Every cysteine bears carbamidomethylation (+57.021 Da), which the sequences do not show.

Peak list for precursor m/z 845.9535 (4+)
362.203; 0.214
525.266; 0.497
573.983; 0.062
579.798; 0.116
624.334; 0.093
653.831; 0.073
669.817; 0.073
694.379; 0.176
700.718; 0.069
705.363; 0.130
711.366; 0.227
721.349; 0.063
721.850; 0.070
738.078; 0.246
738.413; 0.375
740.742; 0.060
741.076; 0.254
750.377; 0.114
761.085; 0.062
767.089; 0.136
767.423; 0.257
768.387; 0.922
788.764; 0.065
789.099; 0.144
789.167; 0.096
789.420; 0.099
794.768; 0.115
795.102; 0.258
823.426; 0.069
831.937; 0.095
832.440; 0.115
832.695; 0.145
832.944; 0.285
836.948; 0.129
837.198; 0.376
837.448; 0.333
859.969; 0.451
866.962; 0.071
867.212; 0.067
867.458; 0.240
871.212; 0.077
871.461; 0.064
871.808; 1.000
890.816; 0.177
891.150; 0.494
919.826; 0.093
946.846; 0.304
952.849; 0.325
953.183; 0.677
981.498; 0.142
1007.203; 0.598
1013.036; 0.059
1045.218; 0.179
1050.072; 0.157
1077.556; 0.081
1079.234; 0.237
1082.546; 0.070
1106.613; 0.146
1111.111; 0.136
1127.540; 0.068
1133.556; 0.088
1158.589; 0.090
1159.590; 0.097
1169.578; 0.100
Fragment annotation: 362.20 y3; 525.27 y4; 624.33 y5; 711.37 y6; 738.08 b23+++; 738.41 b23+++ 13C; 750.38 y7-H2O; 767.09 b24+++; 767.42 b24+++ 13C; 768.39 y7; 823.43 y16-NH3++; 831.94 y16++; 832.44 y16++ 13C; 859.97 b18++; 867.46 y8; 871.81 b27+++; 890.82 b28+++; 891.15 b28+++ 13C; 919.83 b29+++; 952.85 b30+++; 953.18 b30+++ 13C; 981.50 y9; 1007.20 b31+++; 1045.22 b32+++; 1050.07 b22++; 1082.55 y10; 1106.61 b23++; 1169.58 y11
Sequence: LPHSAHASTKPPAAPALAPPSVLSTNVGSVYNTK - highly likely
PTMs: none
Theoretical neutral mass: 3379.7888 Da
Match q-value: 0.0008
Protein's organism: Mus musculus
Precursor neutral mass: 3379.785 Da
Residues the ladder does not order: L1-A18, P19-V22, T33-K34

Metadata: Organism of origin: Mus musculus. The sample: material: hippocampal synaptosomes; treatment: DSSO cross-linking. Cleavage enzyme: trypsin. The mass spectrometer used was LTQ Orbitrap, with CID as the fragmentation method.